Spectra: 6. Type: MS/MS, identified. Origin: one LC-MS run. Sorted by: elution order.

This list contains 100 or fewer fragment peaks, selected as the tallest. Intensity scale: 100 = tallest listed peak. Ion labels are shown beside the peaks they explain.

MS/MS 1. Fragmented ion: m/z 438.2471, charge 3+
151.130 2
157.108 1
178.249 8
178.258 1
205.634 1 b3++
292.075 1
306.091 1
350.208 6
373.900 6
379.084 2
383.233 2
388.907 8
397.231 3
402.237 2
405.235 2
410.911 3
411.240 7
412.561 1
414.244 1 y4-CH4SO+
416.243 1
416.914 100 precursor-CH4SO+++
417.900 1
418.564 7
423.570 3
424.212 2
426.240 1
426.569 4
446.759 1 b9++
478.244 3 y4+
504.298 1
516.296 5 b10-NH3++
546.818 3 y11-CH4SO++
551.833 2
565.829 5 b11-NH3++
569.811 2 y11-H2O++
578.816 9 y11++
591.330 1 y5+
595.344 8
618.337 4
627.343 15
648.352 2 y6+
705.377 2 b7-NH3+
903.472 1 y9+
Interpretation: RPRPGTGLGRVM[Oxidation]
Confidence: fairly high, 90%
Modified residues: oxidation on M12; Formula: C54H97N21O15S; Theoretical neutral mass: 1311.7194 Da; Bond coverage: 6 of 11; Source protein: Transmembrane emp24 domain-containing protein 9 (TMED9, Q9BVK6)

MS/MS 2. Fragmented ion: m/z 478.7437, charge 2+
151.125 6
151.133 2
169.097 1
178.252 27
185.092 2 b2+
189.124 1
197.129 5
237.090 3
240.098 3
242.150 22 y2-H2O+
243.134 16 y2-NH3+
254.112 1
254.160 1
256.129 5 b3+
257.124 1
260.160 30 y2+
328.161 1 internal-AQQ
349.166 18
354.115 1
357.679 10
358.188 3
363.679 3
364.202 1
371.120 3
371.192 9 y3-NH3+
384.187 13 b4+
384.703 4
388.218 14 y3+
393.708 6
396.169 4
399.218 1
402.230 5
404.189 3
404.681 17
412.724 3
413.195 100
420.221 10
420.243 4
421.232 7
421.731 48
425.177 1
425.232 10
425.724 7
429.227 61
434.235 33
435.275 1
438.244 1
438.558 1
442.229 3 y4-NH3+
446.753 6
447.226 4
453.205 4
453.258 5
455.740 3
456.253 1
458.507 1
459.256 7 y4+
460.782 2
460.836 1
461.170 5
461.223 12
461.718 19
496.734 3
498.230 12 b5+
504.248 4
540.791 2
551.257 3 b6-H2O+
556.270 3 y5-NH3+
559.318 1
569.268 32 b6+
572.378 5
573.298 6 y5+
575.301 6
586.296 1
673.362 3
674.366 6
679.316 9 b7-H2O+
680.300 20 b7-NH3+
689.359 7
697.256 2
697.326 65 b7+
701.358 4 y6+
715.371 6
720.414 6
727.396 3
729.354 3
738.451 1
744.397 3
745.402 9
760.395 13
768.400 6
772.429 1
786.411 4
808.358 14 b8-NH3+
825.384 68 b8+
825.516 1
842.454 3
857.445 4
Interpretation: SPAQNAQQL
Confidence: high, 99%
Modified residues: none; Formula: C39H65N13O15; Theoretical neutral mass: 955.4723 Da; Bond coverage: 7 of 8; Source protein: Engulfment and cell motility protein 1 (ELMO1, Q92556)

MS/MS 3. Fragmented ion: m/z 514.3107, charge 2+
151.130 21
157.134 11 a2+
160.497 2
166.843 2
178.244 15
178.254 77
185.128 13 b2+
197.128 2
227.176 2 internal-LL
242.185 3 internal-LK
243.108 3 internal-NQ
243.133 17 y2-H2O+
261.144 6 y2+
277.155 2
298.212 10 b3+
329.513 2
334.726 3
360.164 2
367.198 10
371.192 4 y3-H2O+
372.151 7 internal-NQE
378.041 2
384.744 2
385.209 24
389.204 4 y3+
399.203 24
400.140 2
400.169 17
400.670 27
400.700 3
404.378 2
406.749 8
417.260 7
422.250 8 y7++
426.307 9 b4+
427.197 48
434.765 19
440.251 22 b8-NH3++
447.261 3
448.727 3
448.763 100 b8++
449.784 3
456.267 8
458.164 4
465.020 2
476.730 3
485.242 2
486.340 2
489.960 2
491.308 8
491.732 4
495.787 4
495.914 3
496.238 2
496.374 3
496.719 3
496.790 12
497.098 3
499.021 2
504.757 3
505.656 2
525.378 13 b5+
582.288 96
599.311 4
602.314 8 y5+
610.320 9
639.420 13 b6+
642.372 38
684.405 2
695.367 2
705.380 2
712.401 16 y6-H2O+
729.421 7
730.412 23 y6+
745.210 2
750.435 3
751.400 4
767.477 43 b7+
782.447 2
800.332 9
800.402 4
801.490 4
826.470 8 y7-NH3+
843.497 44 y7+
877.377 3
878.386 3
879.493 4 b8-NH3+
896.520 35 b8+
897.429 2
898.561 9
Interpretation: ALLKVNQEL
Confidence: high, 99%
Modified residues: none; Formula: C46H82N12O14; Theoretical neutral mass: 1026.6073 Da; Bond coverage: 7 of 8; Source protein: Sorting and assembly machinery component 50 homolog (SAMM50, Q9Y512)

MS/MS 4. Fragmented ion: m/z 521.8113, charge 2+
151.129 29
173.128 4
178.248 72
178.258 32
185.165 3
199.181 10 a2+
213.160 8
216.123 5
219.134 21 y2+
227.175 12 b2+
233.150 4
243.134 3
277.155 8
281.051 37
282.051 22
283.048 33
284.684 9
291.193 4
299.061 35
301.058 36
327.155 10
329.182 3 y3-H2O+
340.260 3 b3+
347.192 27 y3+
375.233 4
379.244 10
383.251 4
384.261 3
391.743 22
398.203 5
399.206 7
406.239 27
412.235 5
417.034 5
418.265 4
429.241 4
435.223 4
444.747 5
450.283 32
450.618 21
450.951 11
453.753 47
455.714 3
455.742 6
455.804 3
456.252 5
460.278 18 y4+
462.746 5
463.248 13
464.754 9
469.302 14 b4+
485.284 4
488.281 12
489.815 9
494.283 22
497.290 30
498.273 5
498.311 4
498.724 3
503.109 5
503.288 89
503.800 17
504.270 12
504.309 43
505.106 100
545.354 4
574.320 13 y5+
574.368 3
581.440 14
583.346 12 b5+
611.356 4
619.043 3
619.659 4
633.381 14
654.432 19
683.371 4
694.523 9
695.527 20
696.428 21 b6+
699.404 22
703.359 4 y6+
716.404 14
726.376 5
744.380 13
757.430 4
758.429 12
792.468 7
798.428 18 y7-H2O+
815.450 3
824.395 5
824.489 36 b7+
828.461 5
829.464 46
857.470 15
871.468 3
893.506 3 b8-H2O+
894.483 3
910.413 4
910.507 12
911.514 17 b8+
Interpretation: IILENIQSL
Confidence: high, 99%
Modified residues: none; Formula: C47H83N11O15; Theoretical neutral mass: 1041.6070 Da; Bond coverage: 7 of 8; Source protein: FIGNL1-interacting regulator of recombination and mitosis (FIRRM, Q9NSG2)

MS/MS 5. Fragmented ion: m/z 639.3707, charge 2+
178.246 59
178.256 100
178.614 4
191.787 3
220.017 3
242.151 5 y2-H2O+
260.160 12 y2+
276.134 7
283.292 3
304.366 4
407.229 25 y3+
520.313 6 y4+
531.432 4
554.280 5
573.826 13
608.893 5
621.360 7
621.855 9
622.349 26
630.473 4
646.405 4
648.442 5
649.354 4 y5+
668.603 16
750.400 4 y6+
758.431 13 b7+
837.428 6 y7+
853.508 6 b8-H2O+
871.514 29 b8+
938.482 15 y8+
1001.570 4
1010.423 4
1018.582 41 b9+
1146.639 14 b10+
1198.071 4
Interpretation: ILLTSTELFQL
Confidence: high, 99%
Modified residues: none; Formula: C60H100N12O18; Theoretical neutral mass: 1276.7279 Da; Bond coverage: 8 of 10; Source protein: Protein VAC14 homolog (VAC14, Q08AM6)

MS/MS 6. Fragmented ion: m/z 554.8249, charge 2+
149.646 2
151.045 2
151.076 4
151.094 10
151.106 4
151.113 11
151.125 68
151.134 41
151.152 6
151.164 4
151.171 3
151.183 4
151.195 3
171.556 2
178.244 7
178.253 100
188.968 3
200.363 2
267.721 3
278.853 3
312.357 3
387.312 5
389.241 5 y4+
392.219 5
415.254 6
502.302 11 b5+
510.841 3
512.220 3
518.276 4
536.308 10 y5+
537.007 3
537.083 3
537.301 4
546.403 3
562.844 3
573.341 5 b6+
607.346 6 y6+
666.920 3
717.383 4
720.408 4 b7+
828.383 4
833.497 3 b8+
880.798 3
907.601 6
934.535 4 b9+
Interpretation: LLAGFAFLTGV
Confidence: fairly high, 90%
Modified residues: none; Formula: C55H85N11O13; Theoretical neutral mass: 1107.6328 Da; Bond coverage: 5 of 10; Source protein: Bax inhibitor 1 (TMBIM6, P55061)

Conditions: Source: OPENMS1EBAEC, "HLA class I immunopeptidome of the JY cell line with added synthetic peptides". Species of origin: Homo sapiens. Peptides analyzed as is, no protease digest. Acquired with CID fragmentation.